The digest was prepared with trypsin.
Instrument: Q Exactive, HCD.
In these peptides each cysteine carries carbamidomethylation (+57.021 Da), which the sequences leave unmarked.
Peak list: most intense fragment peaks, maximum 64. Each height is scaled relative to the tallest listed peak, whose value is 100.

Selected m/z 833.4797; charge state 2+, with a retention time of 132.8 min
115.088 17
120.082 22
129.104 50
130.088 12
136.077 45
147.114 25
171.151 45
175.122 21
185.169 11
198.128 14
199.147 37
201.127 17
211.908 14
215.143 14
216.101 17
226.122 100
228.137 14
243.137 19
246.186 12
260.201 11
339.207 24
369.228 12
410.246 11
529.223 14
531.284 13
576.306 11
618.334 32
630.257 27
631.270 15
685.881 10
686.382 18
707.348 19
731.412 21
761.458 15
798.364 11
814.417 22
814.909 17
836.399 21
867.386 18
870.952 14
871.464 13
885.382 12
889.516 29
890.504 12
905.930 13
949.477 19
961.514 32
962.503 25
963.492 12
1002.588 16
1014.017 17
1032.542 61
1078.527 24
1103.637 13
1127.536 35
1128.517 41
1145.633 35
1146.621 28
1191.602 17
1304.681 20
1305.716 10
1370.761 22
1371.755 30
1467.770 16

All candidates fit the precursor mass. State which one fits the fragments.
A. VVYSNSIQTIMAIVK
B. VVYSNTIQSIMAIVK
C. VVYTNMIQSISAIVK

B

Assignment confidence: firm, 99%
Explained peaks: y1-H2O at 129.104 | y1-NH3 at 130.088 | Y immonium at 136.077 | y1 at 147.114 | a2 at 171.151 | b2 at 199.147 | y2 at 246.186 | y7 at 761.458 | y8 at 889.516 | y9 at 1002.588 | y10 at 1103.637 | y13 at 1467.770